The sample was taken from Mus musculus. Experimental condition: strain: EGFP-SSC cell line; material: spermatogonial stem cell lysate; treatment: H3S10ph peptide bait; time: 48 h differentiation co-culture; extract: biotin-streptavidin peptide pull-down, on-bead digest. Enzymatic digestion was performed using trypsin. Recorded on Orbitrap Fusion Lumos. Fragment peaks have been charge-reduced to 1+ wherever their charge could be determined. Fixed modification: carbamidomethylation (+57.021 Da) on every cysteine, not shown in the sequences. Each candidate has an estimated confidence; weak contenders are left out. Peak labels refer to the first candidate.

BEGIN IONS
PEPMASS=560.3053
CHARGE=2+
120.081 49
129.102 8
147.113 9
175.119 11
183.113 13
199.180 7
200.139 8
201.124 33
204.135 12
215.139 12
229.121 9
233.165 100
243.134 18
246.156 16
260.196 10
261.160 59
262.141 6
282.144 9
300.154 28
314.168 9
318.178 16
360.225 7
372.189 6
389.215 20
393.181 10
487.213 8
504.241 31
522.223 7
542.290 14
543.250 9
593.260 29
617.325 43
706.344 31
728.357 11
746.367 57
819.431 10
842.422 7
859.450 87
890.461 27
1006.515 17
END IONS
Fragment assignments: y(1) +K 147.113, y(4) +NDQ 504.241, y(5) +L 617.325, y(7) +EI 859.450, y(8) +F 1006.515, b(2) +LF 261.160, y(1)-H2O 129.102, y(4)-NH3 487.213, y(7)-NH3 842.422, b(3)-H2O 372.189, a(2) 233.165, int EI-CO 215.139, int EI 243.134, Imm-F 120.081
Candidates, best first:
* LFEILNDQK, probability 0.75
* LFIELNDQK, probability 0.20
The peaks leave doubt about the order of one residue pair.